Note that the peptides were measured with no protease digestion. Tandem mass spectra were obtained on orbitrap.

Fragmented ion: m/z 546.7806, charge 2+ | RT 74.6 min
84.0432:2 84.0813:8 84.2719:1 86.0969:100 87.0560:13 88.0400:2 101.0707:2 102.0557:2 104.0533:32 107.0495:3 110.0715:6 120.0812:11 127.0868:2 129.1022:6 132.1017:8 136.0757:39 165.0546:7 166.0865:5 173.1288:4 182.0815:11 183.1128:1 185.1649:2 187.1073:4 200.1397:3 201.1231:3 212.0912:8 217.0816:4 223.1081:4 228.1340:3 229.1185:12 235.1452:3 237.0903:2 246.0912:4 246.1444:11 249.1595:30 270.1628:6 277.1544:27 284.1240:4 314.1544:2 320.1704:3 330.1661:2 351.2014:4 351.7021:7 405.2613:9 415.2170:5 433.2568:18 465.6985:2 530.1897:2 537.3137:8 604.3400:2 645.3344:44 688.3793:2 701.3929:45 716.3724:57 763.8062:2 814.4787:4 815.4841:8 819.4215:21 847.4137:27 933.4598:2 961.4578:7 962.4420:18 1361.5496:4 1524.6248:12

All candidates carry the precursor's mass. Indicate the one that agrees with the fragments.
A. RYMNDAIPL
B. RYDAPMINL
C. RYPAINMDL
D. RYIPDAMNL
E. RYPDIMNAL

Final answer: D, RYIPDAMNL.

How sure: high, 99%
Fragment ions: y(1) = 132.1017, y(2) = 246.1444, b(2) = 320.1704, b(3) = 433.2568, b(5) = 645.3344, b(6) = 716.3724, b(7) = 847.4137, b(8) = 961.4578, y(2)-H2O = 228.1340, y(2)-NH3 = 229.1185, a(3) = 405.2613, a(6) = 688.3793, a(7) = 819.4215, a(8) = 933.4598, int(MN) = 246.0912, int(YI-CO) = 249.1595, int(YI) = 277.1544, int(PDA) = 284.1240, L/I immonium = 86.0969, N immonium = 87.0560, D immonium = 88.0400, M immonium = 104.0533, Y immonium = 136.0757